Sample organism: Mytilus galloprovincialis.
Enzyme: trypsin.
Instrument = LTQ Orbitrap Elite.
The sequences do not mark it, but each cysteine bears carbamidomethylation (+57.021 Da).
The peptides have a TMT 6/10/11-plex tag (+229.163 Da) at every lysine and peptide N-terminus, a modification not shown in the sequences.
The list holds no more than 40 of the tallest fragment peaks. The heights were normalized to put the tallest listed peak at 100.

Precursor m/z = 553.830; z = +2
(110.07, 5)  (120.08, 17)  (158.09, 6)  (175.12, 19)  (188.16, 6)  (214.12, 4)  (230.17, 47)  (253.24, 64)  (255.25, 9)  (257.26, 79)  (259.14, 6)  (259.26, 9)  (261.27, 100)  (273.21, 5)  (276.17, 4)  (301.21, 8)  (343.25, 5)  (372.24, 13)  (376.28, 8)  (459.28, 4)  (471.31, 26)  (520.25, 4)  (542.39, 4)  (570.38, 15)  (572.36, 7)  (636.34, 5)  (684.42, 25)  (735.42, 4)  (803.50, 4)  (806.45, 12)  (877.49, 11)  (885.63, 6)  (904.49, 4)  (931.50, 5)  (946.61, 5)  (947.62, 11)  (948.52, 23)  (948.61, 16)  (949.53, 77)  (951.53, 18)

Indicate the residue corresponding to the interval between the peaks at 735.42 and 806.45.
The step is 71.03; alanine (A) has residue mass 71.04 and matches it.

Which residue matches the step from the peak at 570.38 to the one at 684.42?
Difference 114.04, in line with asparagine (N) (residue mass 114.04).

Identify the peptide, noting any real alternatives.
* AAVVNFTR (firm)

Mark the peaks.
m/z 120.08: F immonium
m/z 158.09: y1-NH3
m/z 175.12: y1
m/z 230.17: intact tag
m/z 259.14: y2-NH3
m/z 273.21: a1
m/z 276.17: y2
m/z 301.21: b1
m/z 372.24: b2
m/z 471.31: b3
m/z 520.25: y4-NH3
m/z 542.39: a4
m/z 570.38: b4
m/z 636.34: y5
m/z 684.42: b5
m/z 735.42: y6
m/z 806.45: y7

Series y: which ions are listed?
y1, y2, y5, y6 and y7.

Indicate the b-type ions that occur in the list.
b1, b2, b3, b4 and b5.

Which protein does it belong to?
15-hydroxyprostaglandin dehydrogenase [NAD(+)] (MGAL_10B059740, A0A8B6EKZ9), residues 148 to 155.

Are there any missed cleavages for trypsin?
The peptide contains none.